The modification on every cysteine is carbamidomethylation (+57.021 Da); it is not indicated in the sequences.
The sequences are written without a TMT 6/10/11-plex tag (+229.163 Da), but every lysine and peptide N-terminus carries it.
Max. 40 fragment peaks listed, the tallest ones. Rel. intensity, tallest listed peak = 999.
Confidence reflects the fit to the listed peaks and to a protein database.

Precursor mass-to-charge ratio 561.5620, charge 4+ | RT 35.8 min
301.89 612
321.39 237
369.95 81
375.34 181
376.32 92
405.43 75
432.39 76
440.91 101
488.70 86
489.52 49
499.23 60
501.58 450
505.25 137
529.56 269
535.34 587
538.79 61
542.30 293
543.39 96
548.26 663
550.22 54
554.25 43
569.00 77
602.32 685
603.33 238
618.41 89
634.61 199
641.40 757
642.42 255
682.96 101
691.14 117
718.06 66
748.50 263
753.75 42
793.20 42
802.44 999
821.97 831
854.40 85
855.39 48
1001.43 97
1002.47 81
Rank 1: SPQVPAAQQMLNFPEK, probability 99%
Calculated mass: 2242.2186 Da; Error: +0.1 ppm; Bonds covered: 11 of 15; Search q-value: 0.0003; Source protein: SWI/SNF complex subunit SMARCC1 (SMARCC1, Q92922); Protein positions: 573-588
Peak assignments:
  505.25 y2 +EK
  602.32 y3 +P
  301.89 y3++
  375.34 y4++ +F
  432.39 y5++ +N
  488.70 y6++ +L
  554.25 y7++ +M
  618.41 y8++ +Q
  718.06 y10++ +AQ
  542.30 b3 +SPQ
  641.40 b4 +V
  321.39 b4++
  440.91 b7++ +PAA
  569.00 b9++ +QQ
  634.61 b10++ +M
  691.14 b11++ +L
  543.39 b3 isotope
  603.33 y3 isotope
  642.42 b4 isotope

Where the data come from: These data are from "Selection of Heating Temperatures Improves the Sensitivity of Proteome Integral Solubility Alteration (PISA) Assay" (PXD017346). The sample derives from Homo sapiens. The sample: material: cell line lysate. The digestion used trypsin. MS2 spectra: CID, acquired on Orbitrap Fusion. Low-resolution MS/MS; allow 0.5 m/z on fragment masses.